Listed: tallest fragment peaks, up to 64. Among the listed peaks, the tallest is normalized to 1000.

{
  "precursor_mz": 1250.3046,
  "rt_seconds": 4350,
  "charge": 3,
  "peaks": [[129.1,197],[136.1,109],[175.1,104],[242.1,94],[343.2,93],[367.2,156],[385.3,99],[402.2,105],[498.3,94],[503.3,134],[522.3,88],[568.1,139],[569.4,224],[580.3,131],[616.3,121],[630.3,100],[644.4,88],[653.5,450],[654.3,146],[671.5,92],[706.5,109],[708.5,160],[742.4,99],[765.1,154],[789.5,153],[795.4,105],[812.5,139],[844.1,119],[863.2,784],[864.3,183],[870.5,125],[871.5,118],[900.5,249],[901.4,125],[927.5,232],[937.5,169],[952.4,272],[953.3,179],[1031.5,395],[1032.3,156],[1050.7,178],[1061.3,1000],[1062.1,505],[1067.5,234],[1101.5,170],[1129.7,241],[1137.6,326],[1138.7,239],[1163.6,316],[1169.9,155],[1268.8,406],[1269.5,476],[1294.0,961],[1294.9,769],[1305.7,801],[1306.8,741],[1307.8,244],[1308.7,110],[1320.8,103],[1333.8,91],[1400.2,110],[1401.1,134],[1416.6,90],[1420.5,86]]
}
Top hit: TKGDTPASAASTGAAQIISAAGDTLSVPAPAVQHEDTIK at M+1 - 75%; else TKGDTPASAASTGAAQ(+0.98)IISAAGDTLSVPAPAVQHEDTIK - 10%
Source protein: MICOS complex subunit Mic60 (Immt, Q8CAQ8); Residues: 131-169; Species: Mus musculus; Neutral mass: 3747.892 Da (M+1 peak)
Fragment assignments (first sequence): y1-H2O = 129.1 | y3-H2O = 343.2 | b4-NH3 = 385.3 | b4 = 402.2 | b5 = 503.3 | y10²⁺ = 569.4 | y12²⁺ or b7-H2O = 653.5 | b7 = 671.5 | b16²⁺ = 708.5 | y6 = 742.4 | b17²⁺ = 765.1 | y7 = 870.5 | b10 or b20²⁺ = 900.5 | y10 = 1137.6 | y10+i = 1138.7 | b37³⁺ or b26-H2O²⁺ = 1163.6 | b15-H2O = 1269.5 | y12 = 1305.7 | y12+i = 1306.8

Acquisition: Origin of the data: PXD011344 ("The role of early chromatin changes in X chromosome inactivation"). The material is from Mus musculus. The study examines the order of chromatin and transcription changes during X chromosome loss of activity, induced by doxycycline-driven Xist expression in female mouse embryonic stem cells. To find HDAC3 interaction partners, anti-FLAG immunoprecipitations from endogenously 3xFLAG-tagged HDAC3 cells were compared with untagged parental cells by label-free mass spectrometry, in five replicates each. Sample details: strain: TX1072 female embryonic stem cell line or derived clone; material: embryonic stem cell nuclear extract; extract: anti-FLAG immunoprecipitation, on-bead digest. Proteins were cut into peptides with trypsin. Data were collected with HCD fragmentation on Orbitrap Fusion. Low-resolution MS/MS; allow 0.5 m/z on fragment masses.